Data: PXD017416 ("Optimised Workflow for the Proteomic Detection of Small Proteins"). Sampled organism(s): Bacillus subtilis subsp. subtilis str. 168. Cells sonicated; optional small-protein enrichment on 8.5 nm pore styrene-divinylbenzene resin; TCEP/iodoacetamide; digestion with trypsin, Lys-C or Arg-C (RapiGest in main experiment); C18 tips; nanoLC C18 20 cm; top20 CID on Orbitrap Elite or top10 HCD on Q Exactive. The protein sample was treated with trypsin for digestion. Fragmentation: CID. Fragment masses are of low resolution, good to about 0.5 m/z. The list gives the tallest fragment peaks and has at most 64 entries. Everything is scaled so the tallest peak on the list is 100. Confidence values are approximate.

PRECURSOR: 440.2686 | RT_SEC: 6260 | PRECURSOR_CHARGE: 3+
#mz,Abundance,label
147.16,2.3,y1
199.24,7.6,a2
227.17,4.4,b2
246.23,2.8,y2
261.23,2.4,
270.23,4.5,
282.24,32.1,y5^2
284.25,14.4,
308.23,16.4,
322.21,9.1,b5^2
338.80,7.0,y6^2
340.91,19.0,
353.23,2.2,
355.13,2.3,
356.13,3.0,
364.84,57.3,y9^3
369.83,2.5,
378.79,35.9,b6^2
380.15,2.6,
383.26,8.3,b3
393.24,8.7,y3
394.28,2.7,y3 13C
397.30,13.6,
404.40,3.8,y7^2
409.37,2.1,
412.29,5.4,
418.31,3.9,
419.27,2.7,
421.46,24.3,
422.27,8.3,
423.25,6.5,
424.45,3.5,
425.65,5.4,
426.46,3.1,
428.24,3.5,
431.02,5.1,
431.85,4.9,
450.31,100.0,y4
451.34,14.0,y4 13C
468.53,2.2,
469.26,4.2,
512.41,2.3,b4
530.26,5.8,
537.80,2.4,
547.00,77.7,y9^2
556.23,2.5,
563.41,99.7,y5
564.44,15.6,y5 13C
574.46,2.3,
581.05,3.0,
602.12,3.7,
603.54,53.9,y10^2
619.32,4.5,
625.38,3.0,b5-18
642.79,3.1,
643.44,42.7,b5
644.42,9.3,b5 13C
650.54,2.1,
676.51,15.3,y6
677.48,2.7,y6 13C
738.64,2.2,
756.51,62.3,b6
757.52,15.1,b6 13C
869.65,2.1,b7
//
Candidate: IIREMLLGFVK
Certainty: 99%
Modified residues: none
Monoisotopic mass: 1317.7843 Da
Mass error: -0.2 ppm
Share of listed intensity explained: 78%
Cleavages seen: 10 of 10
Measured neutral mass: 1317.784 Da
Stretches of unproven order: none